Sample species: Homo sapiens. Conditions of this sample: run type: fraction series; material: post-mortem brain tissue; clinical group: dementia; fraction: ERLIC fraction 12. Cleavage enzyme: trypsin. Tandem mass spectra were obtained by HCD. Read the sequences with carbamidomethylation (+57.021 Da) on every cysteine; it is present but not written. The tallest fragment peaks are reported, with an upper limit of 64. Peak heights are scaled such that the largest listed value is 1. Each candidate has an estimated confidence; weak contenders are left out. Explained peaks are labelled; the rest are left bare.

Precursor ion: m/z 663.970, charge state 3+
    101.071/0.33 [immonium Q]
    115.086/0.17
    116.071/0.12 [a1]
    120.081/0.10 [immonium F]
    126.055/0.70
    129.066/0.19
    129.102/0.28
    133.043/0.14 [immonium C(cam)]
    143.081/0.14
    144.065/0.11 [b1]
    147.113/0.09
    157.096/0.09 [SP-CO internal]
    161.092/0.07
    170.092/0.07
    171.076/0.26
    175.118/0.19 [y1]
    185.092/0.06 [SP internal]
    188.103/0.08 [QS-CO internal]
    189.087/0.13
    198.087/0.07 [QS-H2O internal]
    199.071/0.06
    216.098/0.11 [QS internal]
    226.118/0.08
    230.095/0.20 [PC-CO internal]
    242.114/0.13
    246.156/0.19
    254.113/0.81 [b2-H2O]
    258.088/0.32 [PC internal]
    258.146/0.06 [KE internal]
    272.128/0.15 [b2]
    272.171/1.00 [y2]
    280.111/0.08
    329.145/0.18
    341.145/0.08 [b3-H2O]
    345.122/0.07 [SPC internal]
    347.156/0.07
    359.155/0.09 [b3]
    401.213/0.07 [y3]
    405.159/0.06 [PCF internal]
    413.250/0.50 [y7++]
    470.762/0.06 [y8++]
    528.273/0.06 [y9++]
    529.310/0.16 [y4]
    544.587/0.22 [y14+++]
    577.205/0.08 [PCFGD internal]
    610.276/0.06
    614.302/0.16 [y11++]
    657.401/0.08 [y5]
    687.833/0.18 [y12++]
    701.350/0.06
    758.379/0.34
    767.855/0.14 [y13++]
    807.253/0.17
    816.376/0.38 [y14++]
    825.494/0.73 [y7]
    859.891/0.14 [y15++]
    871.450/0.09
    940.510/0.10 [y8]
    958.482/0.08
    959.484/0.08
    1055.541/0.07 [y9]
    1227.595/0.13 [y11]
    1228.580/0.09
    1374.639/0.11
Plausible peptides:
- (ac)-TQSPCFGDDDPAKKEPR, probability 99%
Modified residues: acetylation on the N-terminus | Calculated mass: 1988.8898 Da | Bonds covered: 14 of 16 | Protein match: Secernin-1 (SCRN1, Q12765) | Organism: Homo sapiens | Order not shown by the fragments: G7-D8, P11-A12